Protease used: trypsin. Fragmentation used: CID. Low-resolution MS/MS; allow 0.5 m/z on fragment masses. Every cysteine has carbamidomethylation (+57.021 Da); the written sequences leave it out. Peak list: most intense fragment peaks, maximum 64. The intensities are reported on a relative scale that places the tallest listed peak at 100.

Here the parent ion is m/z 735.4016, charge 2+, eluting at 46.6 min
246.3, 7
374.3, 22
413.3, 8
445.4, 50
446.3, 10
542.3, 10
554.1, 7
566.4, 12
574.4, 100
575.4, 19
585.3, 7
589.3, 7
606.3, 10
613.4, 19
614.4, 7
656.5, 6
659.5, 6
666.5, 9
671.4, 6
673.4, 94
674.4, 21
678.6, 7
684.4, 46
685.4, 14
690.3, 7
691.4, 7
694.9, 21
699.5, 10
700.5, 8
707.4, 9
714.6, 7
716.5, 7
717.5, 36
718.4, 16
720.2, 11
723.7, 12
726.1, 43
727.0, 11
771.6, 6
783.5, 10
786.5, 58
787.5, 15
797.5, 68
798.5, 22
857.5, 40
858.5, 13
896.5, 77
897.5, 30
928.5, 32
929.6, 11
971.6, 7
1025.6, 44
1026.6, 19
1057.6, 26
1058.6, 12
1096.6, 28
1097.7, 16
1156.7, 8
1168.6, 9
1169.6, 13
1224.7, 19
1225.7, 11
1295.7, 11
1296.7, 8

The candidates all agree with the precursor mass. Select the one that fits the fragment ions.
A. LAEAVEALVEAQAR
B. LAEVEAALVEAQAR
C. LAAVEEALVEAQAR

Candidate B: LAEVEAALVEAQAR. The b and y ion matches total 17 for A, 21 for B and 16 for C.

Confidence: 0.99
Peaks accounted for: [(574.4, "y5"), (673.4, "y6"), (896.5, "b9"), (797.5, "b8"), (786.5, "y7"), (445.4, "y4"), (684.4, "b7"), (1025.6, "b10"), (726.1, "p-18^2+"), (857.5, "y8"), (928.5, "y9"), (897.5, "b9 13C"), (1096.6, "b11"), (1057.6, "y10"), (798.5, "b8 13C"), (374.3, "y3"), (674.4, "y6 13C"), (613.4, "b6"), (1224.7, "b12"), (575.4, "y5 13C"), (1026.6, "b10 13C"), (1097.7, "b11 13C"), (787.5, "y7 13C"), (685.4, "b7 13C"), (858.5, "y8 13C"), (1058.6, "y10 13C"), (929.6, "y9 13C"), (1295.7, "b13"), (1225.7, "b12 13C"), (542.3, "b5"), (446.3, "y4 13C"), (1156.7, "y11"), (1296.7, "b13 13C"), (413.3, "b4"), (246.3, "y2"), (614.4, "b6 13C"), (585.3, "a6")]